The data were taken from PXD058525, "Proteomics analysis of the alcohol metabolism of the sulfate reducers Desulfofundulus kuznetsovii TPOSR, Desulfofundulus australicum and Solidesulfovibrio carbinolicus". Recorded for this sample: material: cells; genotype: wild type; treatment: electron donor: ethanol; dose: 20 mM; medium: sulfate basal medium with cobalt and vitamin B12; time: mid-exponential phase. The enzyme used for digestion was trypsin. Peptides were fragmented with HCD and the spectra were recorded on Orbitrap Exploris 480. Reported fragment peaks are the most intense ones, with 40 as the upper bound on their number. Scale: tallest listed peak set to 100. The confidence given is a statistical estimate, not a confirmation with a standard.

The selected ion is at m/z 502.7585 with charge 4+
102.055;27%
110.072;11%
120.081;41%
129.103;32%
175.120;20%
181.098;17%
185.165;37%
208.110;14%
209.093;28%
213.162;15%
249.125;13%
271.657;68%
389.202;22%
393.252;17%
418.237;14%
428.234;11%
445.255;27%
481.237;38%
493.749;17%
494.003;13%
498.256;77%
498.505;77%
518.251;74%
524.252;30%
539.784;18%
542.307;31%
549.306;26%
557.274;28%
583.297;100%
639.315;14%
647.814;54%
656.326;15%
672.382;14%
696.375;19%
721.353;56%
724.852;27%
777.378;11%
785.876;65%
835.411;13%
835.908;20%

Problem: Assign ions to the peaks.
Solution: 175.120 = y1 | 445.255 = y4 | 542.307 = y5 | 271.657 = y5^2 | 418.237 = y7^2 | 539.784 = y9^2 | 583.297 = y10^2 | 389.202 = y10^3 | 647.814 = y11^2 | 721.353 = y12^2 | 481.237 = y12^3 | 785.876 = y13^2 | 524.252 = y13^3 | 835.411 = y14^2 | 557.274 = y14^3 | 208.110 = b2-H2O | 209.093 = b2-NH3 | 549.306 = b5-H2O | 696.375 = b6-H2O | 656.326 = b11-H2O^2 | 724.852 = b12-H2O^2 | 498.256 = prec-H2O^4 | 498.505 = prec-NH3^4 | 185.165 = int. LV-CO | 213.162 = int. LV | 102.055 = imm. E | 110.072 = imm. H | 120.081 = imm. F | 835.908 = y14^2 iso1

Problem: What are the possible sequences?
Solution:
1) QPLVEFESQDRHPNGVR (high)

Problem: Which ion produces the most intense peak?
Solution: It is y10^2 at m/z 583.297: the last 10 residues (SQDRHPNGVR), charge 2+.

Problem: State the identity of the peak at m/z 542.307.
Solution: That's y5 at m/z 542.307, in other words the last 5 residues (PNGVR), charge 1+.

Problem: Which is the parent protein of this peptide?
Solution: Methyl-accepting chemotaxis protein (C3Y92_16285, A0A4P6HNQ7, Solidesulfovibrio carbinolicus), residues 171 to 187.

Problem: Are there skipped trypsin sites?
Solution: 1 left uncut: after R11.